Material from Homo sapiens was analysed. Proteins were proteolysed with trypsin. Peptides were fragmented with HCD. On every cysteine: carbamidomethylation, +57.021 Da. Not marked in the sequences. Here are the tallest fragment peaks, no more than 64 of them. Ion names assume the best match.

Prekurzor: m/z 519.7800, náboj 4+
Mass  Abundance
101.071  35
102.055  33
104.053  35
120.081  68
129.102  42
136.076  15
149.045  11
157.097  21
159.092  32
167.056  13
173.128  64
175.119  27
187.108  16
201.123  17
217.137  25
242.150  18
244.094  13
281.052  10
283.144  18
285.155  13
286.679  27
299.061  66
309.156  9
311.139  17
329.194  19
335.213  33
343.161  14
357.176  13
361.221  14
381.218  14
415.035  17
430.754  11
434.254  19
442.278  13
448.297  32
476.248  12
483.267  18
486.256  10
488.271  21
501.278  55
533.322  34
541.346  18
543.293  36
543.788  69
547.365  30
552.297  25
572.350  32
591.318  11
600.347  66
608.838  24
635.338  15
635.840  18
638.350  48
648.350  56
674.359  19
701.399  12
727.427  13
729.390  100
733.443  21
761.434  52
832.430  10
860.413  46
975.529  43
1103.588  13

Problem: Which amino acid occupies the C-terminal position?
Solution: Arginine, i.e. R.

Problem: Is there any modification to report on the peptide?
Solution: No modifications to list.

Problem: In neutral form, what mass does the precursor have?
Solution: By the relation M = (m/z − 1.00728) × 4, M is 2075.091 Da.

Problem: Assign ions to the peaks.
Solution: y1 +R at 175.119, y3 +MK at 434.254, y4 +V at 533.322, y5 +D at 648.350, y6 +I at 761.434, y6^2+ at 381.218, y7^2+ +V at 430.754, y8 +D at 975.529, y8^2+ at 488.271, y9 +Q at 1103.588, y9^2+ at 552.297, y10^2+ +L at 608.838, y11^2+ +M at 674.359, b5 at 501.278, b6 +V at 600.347, b7 +E at 729.390, y9-H2O^2+ at 543.293, y9-NH3^2+ at 543.788, b5-H2O at 483.267, a6 at 572.350, SV internal at 187.108, LQ internal at 242.150, QD internal at 244.094, QDV internal at 343.161, LQD internal at 357.176, Q immonium at 101.071, E immonium at 102.055, M immonium at 104.053

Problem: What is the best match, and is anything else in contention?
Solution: LRGSSVEMLQDVIDVMKR
Probability: 99%